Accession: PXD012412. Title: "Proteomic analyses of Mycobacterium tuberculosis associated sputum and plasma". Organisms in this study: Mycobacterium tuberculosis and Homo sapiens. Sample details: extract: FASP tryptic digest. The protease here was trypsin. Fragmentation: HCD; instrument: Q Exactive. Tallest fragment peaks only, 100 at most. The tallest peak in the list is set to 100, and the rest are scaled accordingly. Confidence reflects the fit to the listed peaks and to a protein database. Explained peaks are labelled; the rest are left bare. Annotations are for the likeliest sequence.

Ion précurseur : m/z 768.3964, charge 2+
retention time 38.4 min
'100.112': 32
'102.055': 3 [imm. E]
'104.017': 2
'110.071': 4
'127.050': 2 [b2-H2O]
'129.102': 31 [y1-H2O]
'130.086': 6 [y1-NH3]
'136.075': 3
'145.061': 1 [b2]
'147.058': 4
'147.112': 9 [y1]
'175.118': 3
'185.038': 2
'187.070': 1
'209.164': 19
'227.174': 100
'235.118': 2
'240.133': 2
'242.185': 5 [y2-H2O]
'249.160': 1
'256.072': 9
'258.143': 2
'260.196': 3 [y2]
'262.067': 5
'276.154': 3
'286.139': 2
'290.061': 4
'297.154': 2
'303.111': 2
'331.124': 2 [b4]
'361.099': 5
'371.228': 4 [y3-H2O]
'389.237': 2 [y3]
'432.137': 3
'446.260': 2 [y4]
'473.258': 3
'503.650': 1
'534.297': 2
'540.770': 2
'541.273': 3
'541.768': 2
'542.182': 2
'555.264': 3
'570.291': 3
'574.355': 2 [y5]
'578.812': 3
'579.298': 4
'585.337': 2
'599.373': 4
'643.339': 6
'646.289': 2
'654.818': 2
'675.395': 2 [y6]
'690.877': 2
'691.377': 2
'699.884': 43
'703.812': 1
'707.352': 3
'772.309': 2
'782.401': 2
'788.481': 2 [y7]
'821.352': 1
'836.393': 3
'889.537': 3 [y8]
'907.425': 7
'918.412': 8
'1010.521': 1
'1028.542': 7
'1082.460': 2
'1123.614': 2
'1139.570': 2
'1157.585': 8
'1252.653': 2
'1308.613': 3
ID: GSEGSTQTLTKGELK
How sure: probable, 90%
Mods: none; Elemental formula: C63H110N18O26; Intensity explained: 18%; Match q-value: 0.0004; Source protein: Protein S100-P (S100P, P25815); Position in protein: 20-34; Species: Homo sapiens; Measured neutral mass: 1534.778 Da